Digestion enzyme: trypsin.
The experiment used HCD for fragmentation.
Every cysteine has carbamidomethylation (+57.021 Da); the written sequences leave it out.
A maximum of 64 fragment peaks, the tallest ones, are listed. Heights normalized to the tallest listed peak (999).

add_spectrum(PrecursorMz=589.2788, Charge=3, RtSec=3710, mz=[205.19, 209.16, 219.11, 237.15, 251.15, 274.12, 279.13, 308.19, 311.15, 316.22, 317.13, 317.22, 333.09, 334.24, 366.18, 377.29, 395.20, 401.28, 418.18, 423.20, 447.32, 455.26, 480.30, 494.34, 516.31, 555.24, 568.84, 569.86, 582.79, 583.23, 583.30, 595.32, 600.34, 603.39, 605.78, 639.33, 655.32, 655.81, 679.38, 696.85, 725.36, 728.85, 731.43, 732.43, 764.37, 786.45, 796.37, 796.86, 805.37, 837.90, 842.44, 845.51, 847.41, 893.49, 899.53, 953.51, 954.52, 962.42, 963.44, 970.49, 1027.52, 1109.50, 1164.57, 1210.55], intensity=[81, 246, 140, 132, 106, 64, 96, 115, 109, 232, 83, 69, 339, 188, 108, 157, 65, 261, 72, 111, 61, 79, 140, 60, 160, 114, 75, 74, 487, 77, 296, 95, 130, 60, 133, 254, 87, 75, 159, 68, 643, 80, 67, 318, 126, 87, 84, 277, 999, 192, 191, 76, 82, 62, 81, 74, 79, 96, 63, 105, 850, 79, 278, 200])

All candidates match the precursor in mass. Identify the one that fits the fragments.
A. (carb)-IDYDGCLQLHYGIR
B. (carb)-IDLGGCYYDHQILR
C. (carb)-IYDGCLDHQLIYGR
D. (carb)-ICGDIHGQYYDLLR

Option D, (carb)-ICGDIHGQYYDLLR. Matches (b and y ions) = 2 for A, 3 for B, 3 for C and 14 for D.

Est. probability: 99%
Explained peaks:
251.15	IH internal
317.13	b2
333.09	CGD internal
401.28	y3
423.20	GDIH internal
516.31	y4
582.79	y9 2+
639.33	y10 2+
679.38	y5
696.85	y11 2+
725.36	y12 2+
796.37	b13 2+
796.86	y13-NH3 2+
805.37	y13 2+
842.44	y6
970.49	y7
1027.52	y8
1164.57	y9